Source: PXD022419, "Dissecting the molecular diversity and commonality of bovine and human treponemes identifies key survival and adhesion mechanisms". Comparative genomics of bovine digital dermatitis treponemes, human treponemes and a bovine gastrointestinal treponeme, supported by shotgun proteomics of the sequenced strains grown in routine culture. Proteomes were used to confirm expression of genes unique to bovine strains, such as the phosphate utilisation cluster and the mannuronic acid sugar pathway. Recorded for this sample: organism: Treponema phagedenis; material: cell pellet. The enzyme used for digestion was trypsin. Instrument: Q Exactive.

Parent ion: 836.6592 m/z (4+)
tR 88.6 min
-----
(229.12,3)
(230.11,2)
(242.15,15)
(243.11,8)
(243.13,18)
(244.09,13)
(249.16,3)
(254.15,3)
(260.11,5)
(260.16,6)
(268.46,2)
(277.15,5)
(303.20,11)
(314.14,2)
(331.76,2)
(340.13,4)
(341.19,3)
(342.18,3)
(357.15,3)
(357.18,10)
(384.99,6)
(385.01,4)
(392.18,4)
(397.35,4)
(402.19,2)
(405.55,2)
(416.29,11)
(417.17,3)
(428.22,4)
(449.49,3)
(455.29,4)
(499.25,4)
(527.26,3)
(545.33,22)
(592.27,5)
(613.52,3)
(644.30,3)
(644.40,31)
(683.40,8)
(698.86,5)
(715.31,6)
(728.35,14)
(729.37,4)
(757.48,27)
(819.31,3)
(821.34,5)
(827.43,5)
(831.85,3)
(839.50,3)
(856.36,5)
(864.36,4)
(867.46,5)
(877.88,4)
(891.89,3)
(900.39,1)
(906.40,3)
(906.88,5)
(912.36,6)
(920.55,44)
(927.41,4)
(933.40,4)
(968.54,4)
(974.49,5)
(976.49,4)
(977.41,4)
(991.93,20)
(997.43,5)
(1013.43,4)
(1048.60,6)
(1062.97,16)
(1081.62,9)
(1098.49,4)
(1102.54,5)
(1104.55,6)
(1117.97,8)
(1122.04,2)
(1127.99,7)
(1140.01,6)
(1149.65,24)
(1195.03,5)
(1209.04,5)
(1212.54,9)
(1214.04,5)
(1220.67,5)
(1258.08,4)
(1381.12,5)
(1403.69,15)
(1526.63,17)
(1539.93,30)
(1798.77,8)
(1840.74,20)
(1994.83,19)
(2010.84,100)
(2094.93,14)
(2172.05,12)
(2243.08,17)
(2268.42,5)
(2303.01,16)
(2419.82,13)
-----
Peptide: AVNGANVTC(+57.02)TIASDNVQGAELATQYLVELVGK and a calcium ion in place of two protons (+37.947 Da), position not fixed by the fragments 0.40
Neutral mass: 3342.608 Da
Ion assignments:
* 2010.84 = b20
* 920.55 = y8
* 644.40 = y6
* 757.48 = y7
* 1149.65 = y10
* 545.33 = y5
* 2243.08 = y21
* 1526.63 = b15
* 2172.05 = y20
* 416.29 = y4
* 303.20 = y3
* 243.11 = int(NGA)
* 1048.60 = y9
* 455.29 = int(LVEL)
* 357.15 = int(NGAN)
* 527.26 = b6
* 342.18 = b4
* 1122.04 = y21++